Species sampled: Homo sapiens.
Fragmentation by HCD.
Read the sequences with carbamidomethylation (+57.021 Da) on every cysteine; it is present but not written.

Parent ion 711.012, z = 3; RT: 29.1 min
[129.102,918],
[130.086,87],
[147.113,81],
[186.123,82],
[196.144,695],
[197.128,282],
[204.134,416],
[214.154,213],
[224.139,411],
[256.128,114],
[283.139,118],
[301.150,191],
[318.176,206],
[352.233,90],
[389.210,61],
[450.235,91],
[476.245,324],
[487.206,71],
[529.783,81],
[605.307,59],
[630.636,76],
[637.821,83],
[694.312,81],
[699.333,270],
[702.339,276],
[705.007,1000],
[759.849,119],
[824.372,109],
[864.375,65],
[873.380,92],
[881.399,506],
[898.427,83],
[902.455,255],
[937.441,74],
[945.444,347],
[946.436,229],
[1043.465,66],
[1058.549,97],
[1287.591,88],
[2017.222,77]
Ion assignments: 147.113 -> y1 +K; 204.134 -> y2 +G; 318.176 -> y3 +N; 389.210 -> y4 +A; 476.245 -> y5 +S; 902.455 -> y9; 1058.549 -> y10 +R; 529.783 -> y10 2+; 637.821 -> y12 2+ +TD; 702.339 -> y13 2+ +E; 759.849 -> y14 2+ +D; 824.372 -> y15 2+ +E; 881.399 -> y16 2+ +N; 945.444 -> y17 2+ +K; 630.636 -> y17 3+; 129.102 -> y1-H2O; 130.086 -> y1-NH3; 186.123 -> y2-H2O; 301.150 -> y3-NH3; 224.139 -> b2-H2O; 352.233 -> b3-H2O; 898.427 -> b16-H2O 2+; 214.154 -> a2; 705.007 -> parent-H2O 3+
Match: QLKNEDETDRPSLESANGK, probability 99%
Modified residues: none; Cleavages seen: 13 of 18; Observed mass: 2130.014 Da; Order not fixed by the main ion series: Q1-L2, T8-D9, P11-E14